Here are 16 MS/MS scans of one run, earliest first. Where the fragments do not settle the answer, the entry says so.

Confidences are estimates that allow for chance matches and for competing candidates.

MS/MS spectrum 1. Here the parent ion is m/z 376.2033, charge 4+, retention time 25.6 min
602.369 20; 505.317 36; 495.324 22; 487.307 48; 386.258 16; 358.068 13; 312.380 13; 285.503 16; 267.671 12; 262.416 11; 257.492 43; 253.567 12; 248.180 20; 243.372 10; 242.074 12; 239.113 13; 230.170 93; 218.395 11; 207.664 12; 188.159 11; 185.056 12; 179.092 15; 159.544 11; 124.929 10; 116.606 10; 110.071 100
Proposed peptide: unidentified

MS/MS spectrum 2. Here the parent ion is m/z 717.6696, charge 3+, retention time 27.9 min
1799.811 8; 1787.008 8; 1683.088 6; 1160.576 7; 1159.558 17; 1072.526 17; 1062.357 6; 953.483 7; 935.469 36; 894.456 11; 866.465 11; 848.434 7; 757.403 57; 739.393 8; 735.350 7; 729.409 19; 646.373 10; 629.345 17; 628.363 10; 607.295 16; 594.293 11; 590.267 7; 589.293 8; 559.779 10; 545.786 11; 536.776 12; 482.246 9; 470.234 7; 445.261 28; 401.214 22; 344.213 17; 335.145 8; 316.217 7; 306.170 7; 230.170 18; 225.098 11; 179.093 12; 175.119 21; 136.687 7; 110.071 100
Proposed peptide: [+229.1629]-NTPSQHSHSIQHS[+79.9663]PER, 99%
Explained peaks: 110.071: immonium H, 175.119: y(1), 225.098: internal HS, 230.170: whole tag, 316.217: a(1), 344.213: b(1), 401.214: y(3), 445.261: b(2), 470.234: y(4)-H3PO4, 482.246: b(7)-H2O²⁺, 559.779: b(8)²⁺, 594.293: b(9)-H2O²⁺, 607.295: y(5)-H3PO4, 629.345: b(4), 729.409: a(5), 735.350: y(6)-H3PO4, 739.393: b(5)-H2O, 757.403: b(5), 848.434: y(7)-H3PO4, 866.465: a(6), 894.456: b(6), 935.469: y(8)-H3PO4, 1072.526: y(9)-H3PO4, 1159.558: y(10)-H3PO4

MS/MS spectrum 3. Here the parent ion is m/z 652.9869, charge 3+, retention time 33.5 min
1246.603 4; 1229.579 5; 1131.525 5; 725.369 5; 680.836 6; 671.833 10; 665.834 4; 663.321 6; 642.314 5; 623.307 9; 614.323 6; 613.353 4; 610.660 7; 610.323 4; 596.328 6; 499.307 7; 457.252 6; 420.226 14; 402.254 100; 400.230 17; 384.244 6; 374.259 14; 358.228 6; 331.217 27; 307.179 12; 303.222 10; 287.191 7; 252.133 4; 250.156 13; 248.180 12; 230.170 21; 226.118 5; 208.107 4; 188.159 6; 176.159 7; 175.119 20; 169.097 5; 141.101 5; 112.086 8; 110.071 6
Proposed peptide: [+229.1629]-TLTS[+79.9663]RGS[+79.9663]M[+15.9949]GREK[+229.1629], 15% or [+229.1629]-TLT[+79.9663]SRGS[+79.9663]M[+15.9949]GREK[+229.1629], 10% or [+229.1629]-TLT[+79.9663]S[+79.9663]RGSM[+15.9949]GREK[+229.1629], 5%
Explained peaks (first sequence): 112.086: immonium R-NH3, 230.170: whole tag, 303.222: a(1), 331.217: b(1), 623.307: y(8)²⁺

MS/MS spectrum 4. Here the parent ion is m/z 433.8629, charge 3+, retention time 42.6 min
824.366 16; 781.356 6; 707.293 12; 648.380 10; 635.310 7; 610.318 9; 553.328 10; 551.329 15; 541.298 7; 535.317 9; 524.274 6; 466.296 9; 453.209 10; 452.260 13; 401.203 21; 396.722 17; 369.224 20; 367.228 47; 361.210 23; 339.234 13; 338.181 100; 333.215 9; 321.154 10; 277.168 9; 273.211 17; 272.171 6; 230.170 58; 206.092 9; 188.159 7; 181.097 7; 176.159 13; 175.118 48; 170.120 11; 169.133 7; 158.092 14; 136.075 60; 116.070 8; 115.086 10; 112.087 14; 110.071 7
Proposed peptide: [+229.1629]-MYS[+79.9663]RDYR, 80%
Explained peaks: 112.087: immonium R-NH3, 136.075: immonium Y, 158.092: y(1)-NH3, 175.118: y(1), 230.170: whole tag, 321.154: y(2)-NH3, 333.215: a(1), 338.181: y(2), 361.210: b(1), 401.203: parent-H3PO4³⁺, 453.209: y(3), 524.274: b(2)

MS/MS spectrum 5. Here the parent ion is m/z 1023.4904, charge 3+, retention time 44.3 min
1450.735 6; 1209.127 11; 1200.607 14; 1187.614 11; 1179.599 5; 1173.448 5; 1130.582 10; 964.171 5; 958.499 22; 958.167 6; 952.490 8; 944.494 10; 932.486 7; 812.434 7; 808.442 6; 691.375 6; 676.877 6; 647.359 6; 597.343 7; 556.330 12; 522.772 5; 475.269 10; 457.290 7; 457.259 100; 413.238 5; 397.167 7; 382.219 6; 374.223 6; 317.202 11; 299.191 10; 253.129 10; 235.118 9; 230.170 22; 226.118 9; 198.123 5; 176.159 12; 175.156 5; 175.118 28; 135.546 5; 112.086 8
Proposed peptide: [+229.1629]-SGT[+79.9663]PPRQGSITSPQANEQSVT[+79.9663]PQRR, 10% or [+229.1629]-SGTPPRQGSITSPQANEQS[+79.9663]VT[+79.9663]PQRR, 10% or [+229.1629]-SGTPPRQGS[+79.9663]ITSPQANEQSVT[+79.9663]PQRR, 10% or [+229.1629]-SGTPPRQGSITS[+79.9663]PQANEQSVT[+79.9663]PQRR, 10%
Explained peaks (first sequence): 112.086: immonium R-NH3, 175.118: y(1), 230.170: whole tag, 317.202: b(1), 374.223: b(2), 382.219: internal PRQ, 413.238: y(7)-H3PO4²⁺, 457.259: b(3)-H3PO4, 556.330: y(4), 647.359: b(11)-H3PO4²⁺

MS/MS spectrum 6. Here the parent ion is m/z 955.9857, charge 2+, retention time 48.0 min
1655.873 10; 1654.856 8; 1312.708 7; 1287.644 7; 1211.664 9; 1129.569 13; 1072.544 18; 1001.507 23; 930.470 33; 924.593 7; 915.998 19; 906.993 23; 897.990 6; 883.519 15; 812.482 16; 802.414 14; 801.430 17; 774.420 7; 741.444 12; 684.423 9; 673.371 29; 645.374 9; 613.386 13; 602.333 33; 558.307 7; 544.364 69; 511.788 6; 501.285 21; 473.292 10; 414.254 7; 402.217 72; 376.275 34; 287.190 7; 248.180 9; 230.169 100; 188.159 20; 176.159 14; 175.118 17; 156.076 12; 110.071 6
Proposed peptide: [+229.1629]-GDVGTSC[+57.0215]LM[+15.9949]RHLYR via the M+1 peak, 30% or [+229.1629]-DGVM[+15.9949]EM[+15.9949]NSIEPAK[+229.1629], 25%
Explained peaks (first sequence): 110.071: immonium H, 175.118: y(1), 230.169: whole tag, 287.190: b(1), 402.217: b(2), 473.292: a(3), 501.285: b(3), 558.307: b(4)

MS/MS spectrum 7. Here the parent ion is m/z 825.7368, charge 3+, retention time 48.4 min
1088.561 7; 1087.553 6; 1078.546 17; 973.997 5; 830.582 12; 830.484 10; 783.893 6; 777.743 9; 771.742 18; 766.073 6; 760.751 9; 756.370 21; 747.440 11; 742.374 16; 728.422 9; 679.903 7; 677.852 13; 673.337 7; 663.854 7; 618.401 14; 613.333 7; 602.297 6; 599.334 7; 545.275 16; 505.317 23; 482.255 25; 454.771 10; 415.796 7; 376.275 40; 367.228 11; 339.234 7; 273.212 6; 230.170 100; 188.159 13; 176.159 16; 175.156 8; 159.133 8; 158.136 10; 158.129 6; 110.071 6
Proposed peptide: [+229.1629]-HDK[+229.1629]S[+79.9663]STEEEM[+15.9949]EIEK[+229.1629], 90% or [+229.1629]-HDK[+229.1629]SS[+79.9663]TEEEM[+15.9949]EIEK[+229.1629], 5%
Explained peaks (first sequence): 110.071: immonium H, 230.170: whole tag, 339.234: a(1), 367.228: b(1), 376.275: y(1), 454.771: b(4)-H3PO4²⁺, 482.255: b(2), 505.317: y(2), 613.333: b(7)-H3PO4²⁺, 618.401: y(3), 677.852: b(8)-H3PO4²⁺, 742.374: b(9)-H3PO4²⁺, 747.440: y(4), 830.484: y(5)-CH4SO, 1088.561: y(7)-CH4SO

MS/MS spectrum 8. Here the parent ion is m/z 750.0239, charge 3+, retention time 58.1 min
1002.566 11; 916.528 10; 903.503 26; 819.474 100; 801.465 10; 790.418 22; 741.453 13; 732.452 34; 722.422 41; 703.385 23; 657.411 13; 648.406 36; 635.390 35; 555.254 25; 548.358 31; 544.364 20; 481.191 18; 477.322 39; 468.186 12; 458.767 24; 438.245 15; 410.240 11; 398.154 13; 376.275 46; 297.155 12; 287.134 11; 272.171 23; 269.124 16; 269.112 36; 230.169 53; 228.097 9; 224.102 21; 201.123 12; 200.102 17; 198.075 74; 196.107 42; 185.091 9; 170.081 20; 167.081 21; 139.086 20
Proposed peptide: no reliable match

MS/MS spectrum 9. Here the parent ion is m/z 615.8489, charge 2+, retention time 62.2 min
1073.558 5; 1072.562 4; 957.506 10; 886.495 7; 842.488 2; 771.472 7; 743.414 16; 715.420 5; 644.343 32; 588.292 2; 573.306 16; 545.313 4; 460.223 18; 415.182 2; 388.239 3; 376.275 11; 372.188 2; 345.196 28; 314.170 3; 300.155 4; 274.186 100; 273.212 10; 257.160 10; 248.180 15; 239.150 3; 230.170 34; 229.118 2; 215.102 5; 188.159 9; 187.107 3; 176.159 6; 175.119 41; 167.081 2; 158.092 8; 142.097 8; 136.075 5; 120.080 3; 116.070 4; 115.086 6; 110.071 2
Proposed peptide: [+229.1629]-DRRGQDVR, 70%
Explained peaks: 158.092: y(1)-NH3, 175.119: y(1), 187.107: internal DV-CO, 215.102: internal DV, 230.170: whole tag, 257.160: y(2)-NH3, 274.186: y(2), 345.196: b(1), 372.188: y(3)-NH3, 886.495: y(7), 957.506: b(6)

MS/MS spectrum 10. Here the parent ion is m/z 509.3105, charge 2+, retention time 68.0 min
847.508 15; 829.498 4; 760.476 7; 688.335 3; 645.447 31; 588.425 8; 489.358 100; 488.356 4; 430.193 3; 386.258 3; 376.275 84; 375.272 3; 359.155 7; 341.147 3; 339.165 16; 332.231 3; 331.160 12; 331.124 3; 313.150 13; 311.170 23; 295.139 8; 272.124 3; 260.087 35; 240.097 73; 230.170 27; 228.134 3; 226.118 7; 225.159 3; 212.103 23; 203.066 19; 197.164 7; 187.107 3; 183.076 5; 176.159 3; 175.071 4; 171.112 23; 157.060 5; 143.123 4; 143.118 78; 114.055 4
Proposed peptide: [+42.0106]-ATSNLLK[+229.1629], 30%
Explained peaks: 114.055: b(1), 187.107: a(2), 230.170: whole tag, 376.275: y(1), 489.358: y(2)

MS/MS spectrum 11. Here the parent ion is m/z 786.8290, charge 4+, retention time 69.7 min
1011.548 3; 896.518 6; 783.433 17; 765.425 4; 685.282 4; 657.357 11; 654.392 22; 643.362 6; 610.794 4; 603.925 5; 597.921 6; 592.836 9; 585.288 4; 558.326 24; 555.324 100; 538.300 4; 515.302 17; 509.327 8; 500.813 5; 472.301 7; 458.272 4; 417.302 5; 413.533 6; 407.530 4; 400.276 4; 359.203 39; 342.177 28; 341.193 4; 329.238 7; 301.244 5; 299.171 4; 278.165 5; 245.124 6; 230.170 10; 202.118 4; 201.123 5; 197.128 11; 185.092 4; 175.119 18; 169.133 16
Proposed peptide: no reliable match

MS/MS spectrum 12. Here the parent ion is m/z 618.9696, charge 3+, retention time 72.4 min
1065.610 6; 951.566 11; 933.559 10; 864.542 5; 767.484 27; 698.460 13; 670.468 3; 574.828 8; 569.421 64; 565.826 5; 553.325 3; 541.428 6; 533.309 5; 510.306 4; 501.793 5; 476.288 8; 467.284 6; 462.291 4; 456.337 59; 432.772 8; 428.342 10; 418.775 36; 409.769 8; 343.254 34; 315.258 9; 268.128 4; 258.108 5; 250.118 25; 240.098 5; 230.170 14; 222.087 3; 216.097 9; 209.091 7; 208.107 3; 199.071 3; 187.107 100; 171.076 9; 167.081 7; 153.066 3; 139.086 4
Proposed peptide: [+229.1629]-LIIES[+79.9663]PSNTSSTEPA, 99%
Explained peaks: 187.107: y(2), 216.097: internal NT, 230.170: whole tag, 315.258: a(1), 343.254: b(1), 428.342: a(2), 456.337: b(2), 541.428: a(3), 569.421: b(3), 670.468: a(4), 698.460: b(4), 767.484: b(5)-H3PO4, 864.542: b(6)-H3PO4, 951.566: b(7)-H3PO4, 1065.610: b(8)-H3PO4

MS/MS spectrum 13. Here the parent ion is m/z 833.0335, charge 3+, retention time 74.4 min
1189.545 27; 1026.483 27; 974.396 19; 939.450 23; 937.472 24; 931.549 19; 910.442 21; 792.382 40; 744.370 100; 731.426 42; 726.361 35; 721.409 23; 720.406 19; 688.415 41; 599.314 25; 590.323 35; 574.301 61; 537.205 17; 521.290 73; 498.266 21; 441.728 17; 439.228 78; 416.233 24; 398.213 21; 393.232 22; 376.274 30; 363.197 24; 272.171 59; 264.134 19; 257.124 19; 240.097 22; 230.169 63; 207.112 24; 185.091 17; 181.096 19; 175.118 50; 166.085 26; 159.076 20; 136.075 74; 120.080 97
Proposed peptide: [+229.1629]-YQPLAS[+79.9663]TAS[+79.9663]DNDFVTPEPR, 40% or [+229.1629]-YQPLAS[+79.9663]T[+79.9663]ASDNDFVTPEPR, 35% or [+229.1629]-YQPLAST[+79.9663]AS[+79.9663]DNDFVTPEPR, 15%
Explained peaks (first sequence): 120.080: immonium F, 136.075: immonium Y, 175.118: y(1), 230.169: whole tag, 272.171: y(2), 393.232: b(1), 498.266: y(4), 521.290: b(2), 599.314: y(5), 731.426: b(4), 1189.545: y(10)

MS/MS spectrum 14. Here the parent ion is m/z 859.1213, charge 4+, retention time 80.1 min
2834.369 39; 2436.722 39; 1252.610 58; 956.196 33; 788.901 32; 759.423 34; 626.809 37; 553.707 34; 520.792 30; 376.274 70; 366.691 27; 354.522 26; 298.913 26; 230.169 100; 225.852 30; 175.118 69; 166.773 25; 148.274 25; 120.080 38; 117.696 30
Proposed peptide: no confident match

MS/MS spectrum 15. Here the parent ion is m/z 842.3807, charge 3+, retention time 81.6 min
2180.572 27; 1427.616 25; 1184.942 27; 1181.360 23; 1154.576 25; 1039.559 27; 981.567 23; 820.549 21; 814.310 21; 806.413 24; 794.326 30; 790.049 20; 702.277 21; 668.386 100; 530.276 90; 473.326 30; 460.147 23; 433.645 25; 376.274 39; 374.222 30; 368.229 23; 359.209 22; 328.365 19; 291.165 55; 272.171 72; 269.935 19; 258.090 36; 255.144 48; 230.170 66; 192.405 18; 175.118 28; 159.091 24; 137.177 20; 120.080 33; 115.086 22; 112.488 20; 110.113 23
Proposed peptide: [+229.1629]-SGSS[+79.9663]PSQSPC[+57.0215]SDLEEPWLPR, 70% or [+229.1629]-SGS[+79.9663]SPSQSPC[+57.0215]SDLEEPWLPR, 15%
Explained peaks (first sequence): 159.091: immonium W, 175.118: y(1), 230.170: whole tag, 255.144: y(2)-NH3, 258.090: internal PC[+57.0215], 272.171: y(2), 368.229: y(3)-NH3, 374.222: b(2), 460.147: internal PC[+57.0215]SD, 530.276: b(4)-H3PO4, 668.386: y(5), 702.277: internal PC[+57.0215]SDLE, 794.326: b(6)-H2O, 1039.559: y(8), 1154.576: y(9)

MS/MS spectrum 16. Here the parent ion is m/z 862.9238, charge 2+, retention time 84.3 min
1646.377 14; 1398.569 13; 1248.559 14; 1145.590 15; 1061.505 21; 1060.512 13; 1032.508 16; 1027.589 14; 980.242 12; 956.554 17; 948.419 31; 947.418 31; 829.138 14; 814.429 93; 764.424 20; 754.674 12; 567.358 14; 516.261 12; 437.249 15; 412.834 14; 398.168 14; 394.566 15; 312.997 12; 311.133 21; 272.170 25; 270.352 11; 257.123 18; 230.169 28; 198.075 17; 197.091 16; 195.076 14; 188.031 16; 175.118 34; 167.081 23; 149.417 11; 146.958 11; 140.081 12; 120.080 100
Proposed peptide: not identified

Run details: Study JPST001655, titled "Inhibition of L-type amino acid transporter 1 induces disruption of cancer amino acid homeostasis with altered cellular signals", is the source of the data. Biological source: Homo sapiens. Sample conditions: material: biliary tract cancer cells; strain: KKU-055; time: 30 min; extract: Fe(III)-IMAC phosphopeptide enrichment. Digest: trypsin. The instrument was Q Exactive.